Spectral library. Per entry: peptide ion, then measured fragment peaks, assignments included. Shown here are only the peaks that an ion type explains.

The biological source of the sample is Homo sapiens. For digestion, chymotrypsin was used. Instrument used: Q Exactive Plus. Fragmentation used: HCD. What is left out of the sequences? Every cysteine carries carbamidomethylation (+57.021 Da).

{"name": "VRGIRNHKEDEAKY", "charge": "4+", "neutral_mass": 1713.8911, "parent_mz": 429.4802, "ms2": [[102.055, 7, "imm. E"], [110.072, 9, "imm. H"], [136.076, 100, "imm. Y"], [182.081, 46, "y1+"], [200.139, 15, "int AK"], [239.150, 5, "b2-NH3+"], [245.077, 5, "int ED"], [291.696, 6, "b5++"], [310.176, 11, "y2+"], [321.198, 50, "b8+++"], [348.717, 12, "b6++"], [364.213, 31, "b9+++"], [381.216, 6, "y3+"], [402.555, 21, "b10+++"], [408.734, 7, "b7-NH3++"], [417.247, 36, "b7++"], [424.977, 12, "prec-H2O++++"], [425.225, 44, "prec-NH3++++"], [425.474, 33, "prec-NH3++++ isotope"], [441.714, 5, "y7++"], [445.570, 7, "b11+++"], [469.248, 15, "b12+++"], [472.781, 7, "b8-NH3++"], [481.294, 22, "b8++"], [510.255, 5, "y4+"], [511.947, 20, "b13+++"], [545.816, 5, "b9++"], [594.819, 7, "b10-NH3++"], [603.329, 29, "b10++"], [625.283, 9, "y5+"], [659.344, 5, "b11-NH3++"], [667.850, 24, "b11++"], [694.858, 5, "b12-NH3++"], [703.368, 30, "b12++"], [754.323, 6, "y6+"]]}
Probability correct: 0.99

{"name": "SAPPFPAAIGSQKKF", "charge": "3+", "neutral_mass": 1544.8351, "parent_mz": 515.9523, "ms2": [[101.071, 12, "imm. Q"], [120.081, 51, "imm. F"], [131.082, 71, "a2+"], [141.103, 7, "int AP-CO"], [159.077, 30, "b2+"], [166.086, 26, "y1+"], [169.097, 7, "int AP"], [195.113, 5, "int PP"], [217.134, 43, "int PF-CO"], [240.134, 20, "int PAA"], [245.128, 26, "int PF"], [257.197, 8, "int KK"], [273.119, 5, "int GSQ"], [294.181, 23, "y2+"], [319.186, 5, "y5++"], [342.184, 17, "int PPF"], [347.698, 17, "y6++"], [404.240, 9, "y7++"], [422.276, 7, "y3+"], [430.912, 8, "y12+++"], [431.248, 10, "y8-NH3++"], [463.262, 88, "y13+++"], [484.257, 5, "int PFPAA"], [510.271, 26, "int PPFPA"], [523.803, 60, "y10++"], [581.309, 99, "int PPFPAA"], [597.338, 17, "y11++"], [637.368, 11, "y5+"], [645.864, 29, "y12++"], [676.381, 6, "y6-H2O+"], [677.367, 5, "y6-NH3+"], [694.389, 100, "y6+"], [807.471, 10, "y7+"], [878.506, 9, "y8+"], [1046.599, 32, "y10+"]]}
Probability correct: 0.99

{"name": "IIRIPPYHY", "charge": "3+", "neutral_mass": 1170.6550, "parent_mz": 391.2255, "ms2": [[110.072, 100, "imm. H"], [112.087, 5, "imm. R-NH3"], [136.076, 14, "imm. Y"], [182.081, 7, "y1+"], [192.142, 12, "b3++"], [199.180, 10, "a2+"], [248.684, 8, "b4++"], [301.129, 21, "y2-H2O+"], [319.140, 56, "y2+"], [338.658, 12, "y5++"], [355.281, 22, "a3+"], [383.276, 60, "b3+"], [398.182, 16, "int PYH"], [468.365, 18, "a4+"], [473.249, 10, "y7++"], [482.203, 8, "y3+"], [496.360, 38, "b4+"], [529.793, 29, "y8++"], [579.256, 27, "y4+"], [676.309, 18, "y5+"]]}
Probability correct: 0.99

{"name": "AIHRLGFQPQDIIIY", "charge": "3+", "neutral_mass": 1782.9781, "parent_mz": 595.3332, "ms2": [[110.071, 4, "imm. H"], [120.081, 11, "imm. F"], [136.076, 20, "imm. Y"], [157.133, 5, "a2+"], [182.081, 35, "y1+"], [226.119, 4, "int QP"], [295.165, 14, "y2+"], [322.186, 3, "b3+"], [341.146, 23, "int PQD"], [454.228, 7, "int PQDI"], [462.265, 8, "b8++"], [478.285, 5, "b4+"], [574.820, 7, "b10++"], [591.374, 3, "b5+"], [623.820, 4, "b11-NH3++"], [632.334, 100, "b11++"], [688.874, 30, "b12++"], [795.459, 5, "b7+"], [923.518, 32, "b8+"], [1263.660, 4, "b11+"]]}
Probability correct: 0.99

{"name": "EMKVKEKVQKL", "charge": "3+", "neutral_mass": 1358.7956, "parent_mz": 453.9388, "ms2": [[102.055, 5, "a1+"], [132.102, 19, "y1+"], [228.134, 3, "int VQ"], [228.170, 3, "int KV"], [233.095, 9, "a2+"], [240.134, 12, "int KE-H2O"], [258.144, 3, "int KE"], [260.196, 11, "y2+"], [308.212, 4, "y5++"], [357.214, 3, "int VKE"], [363.728, 3, "y6-H2O++"], [364.191, 3, "b6-H2O++"], [370.244, 4, "y3-H2O+"], [371.175, 4, "b3-H2O+"], [371.230, 5, "y3-NH3+"], [410.925, 6, "y10+++"], [428.236, 6, "b7-H2O++"], [436.780, 5, "y7++"], [447.935, 100, "prec-H2O+++"], [470.242, 16, "b4-H2O+"], [486.316, 9, "y8++"], [550.368, 13, "y9++"], [598.335, 4, "b5-H2O+"], [605.852, 15, "b10-H2O++"], [614.857, 32, "b10++"], [744.465, 4, "y6+"], [872.559, 3, "y7+"]]}
Probability correct: 0.99